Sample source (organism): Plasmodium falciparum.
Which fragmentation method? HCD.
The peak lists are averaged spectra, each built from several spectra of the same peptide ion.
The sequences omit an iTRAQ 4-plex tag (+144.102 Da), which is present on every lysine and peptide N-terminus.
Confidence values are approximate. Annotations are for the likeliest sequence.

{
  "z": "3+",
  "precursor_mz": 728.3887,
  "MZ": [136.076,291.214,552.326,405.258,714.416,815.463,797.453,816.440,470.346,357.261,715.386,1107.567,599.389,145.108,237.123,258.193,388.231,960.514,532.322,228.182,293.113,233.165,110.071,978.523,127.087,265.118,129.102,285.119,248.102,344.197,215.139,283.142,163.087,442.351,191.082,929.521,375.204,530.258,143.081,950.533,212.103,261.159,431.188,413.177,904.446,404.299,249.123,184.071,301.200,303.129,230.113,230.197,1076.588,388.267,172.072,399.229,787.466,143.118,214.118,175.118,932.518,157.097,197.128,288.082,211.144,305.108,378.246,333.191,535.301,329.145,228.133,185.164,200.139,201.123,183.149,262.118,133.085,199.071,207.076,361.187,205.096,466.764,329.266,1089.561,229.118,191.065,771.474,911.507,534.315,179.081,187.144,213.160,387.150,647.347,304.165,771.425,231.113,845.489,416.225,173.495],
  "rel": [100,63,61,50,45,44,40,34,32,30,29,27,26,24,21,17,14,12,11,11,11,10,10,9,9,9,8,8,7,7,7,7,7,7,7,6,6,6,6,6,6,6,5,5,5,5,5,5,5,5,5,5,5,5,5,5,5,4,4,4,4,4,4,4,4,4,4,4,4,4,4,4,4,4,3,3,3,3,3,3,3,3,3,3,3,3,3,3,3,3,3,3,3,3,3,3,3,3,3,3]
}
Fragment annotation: 291.21 = y1 +K; 405.26 = y2 +N; 552.33 = y3 +F; 715.39 = y4 +Y; 816.44 = y5 +T; 929.52 = y6 +L; 1076.59 = y7 +F; 258.19 = b1 +L; 357.26 = b2 +V; 470.35 = b3 +L; 599.39 = b4 +E; 714.42 = b5 +D; 815.46 = b6 +T; 978.52 = b7 +Y; 1107.57 = b8 +E; 388.23 = y2-17; 534.32 = y3-18; 535.30 = y3-17; 911.51 = y6-18; 797.45 = b6-18; 960.51 = b7-18; 1089.56 = b8-18; 230.20 = a1; 329.27 = a2; 442.35 = a3; 787.47 = a6; 950.53 = a7; 185.16 = internal-VL-28; 187.14 = internal-LT-28; 197.13 = internal-LT-18; 213.16 = internal-VL; 215.14 = internal-LT; 233.17 = internal-FL-28; 237.12 = internal-TY-28; 261.16 = internal-FL; 262.12 = internal-FN; 265.12 = internal-TY; 293.11 = internal-YE; 136.08 = immonium Y; 145.11 = whole tag
Interpretation: LVLEDTYEFLTYFNK
Confidence in the match: 0.99
Other contenders: -
Monoisotopic mass: 2182.1442 Da
Stretches of unproven order: none